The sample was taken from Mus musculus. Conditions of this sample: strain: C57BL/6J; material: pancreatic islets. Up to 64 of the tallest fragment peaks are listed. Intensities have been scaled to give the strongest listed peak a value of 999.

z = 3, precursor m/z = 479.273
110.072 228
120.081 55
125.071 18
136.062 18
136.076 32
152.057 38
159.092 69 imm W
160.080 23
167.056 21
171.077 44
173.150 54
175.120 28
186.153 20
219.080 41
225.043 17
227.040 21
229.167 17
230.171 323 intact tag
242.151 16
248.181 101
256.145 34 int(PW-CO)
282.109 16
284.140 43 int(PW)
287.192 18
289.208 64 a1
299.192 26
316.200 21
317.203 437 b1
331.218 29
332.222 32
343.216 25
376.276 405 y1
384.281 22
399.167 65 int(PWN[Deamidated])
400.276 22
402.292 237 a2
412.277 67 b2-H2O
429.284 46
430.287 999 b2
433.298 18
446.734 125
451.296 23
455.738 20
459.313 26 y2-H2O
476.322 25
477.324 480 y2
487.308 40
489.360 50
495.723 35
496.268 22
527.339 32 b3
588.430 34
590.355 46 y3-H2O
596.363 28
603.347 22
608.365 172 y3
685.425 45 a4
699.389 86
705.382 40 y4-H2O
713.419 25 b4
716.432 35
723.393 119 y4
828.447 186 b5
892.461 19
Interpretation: [TMT6plex]-SLPWN[Deamidated]MTK[TMT6plex] 99%
Mods: a TMT 6/10/11-plex tag on the N-terminus, deamidation on N5 and a TMT 6/10/11-plex tag on K8; Monoisotopic mass: 1434.7947 Da; Cleavages seen: 7 of 7; Taxon: Mus musculus; Precursor neutral mass: 1434.797 Da; Residues the ladder does not order: none